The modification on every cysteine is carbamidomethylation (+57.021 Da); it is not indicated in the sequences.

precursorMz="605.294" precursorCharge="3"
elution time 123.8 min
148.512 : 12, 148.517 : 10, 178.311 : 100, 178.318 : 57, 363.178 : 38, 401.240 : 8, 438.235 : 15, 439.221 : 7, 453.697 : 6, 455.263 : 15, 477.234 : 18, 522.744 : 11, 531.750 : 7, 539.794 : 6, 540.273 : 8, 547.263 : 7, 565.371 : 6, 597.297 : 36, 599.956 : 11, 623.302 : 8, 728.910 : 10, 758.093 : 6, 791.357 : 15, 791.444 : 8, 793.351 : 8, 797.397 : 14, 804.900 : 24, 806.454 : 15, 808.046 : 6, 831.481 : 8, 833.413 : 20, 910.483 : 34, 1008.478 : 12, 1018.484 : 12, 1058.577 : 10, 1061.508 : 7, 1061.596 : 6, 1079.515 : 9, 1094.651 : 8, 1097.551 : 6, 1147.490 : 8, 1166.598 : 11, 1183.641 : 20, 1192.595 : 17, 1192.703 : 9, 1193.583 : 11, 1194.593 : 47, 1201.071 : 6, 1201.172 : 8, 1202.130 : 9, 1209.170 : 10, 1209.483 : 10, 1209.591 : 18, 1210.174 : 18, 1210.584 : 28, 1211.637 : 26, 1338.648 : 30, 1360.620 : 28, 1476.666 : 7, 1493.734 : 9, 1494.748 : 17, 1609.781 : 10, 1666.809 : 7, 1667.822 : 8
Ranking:
- (-17.03)-QVLNMPNLNADQRNGF	0.99
Modifications: cyclisation to pyroglutamate on the N-terminus
Molecular formula: C77H120N24O25S
Calculated mass: 1812.8577 Da
Matched intensity: 30%
Bond coverage: 10 of 15
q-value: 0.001
Protein match: Immunoglobulin G-binding protein A (spa, P38507)
Protein positions: 49-64
Organism: Staphylococcus aureus
Measured neutral mass: 1812.860 Da
Annotated peaks: 623.302 y11²⁺, 477.234 z4, 791.357 z7, 1018.484 z9, 1360.620 z12, 438.235 b4, 455.263 c4, 797.397 c7, 910.483 c8, 1210.584 c11, 1338.648 c12, 1494.748 c13, 804.900 c14²⁺, 833.413 c15²⁺, 1061.508 b10-NH3, 1493.734 c13-H

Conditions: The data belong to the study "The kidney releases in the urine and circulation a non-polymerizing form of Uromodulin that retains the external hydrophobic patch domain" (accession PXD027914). The specimen is from Homo sapiens. The proteins underwent chymotrypsin digestion. Note that fragmentation was by EThcD.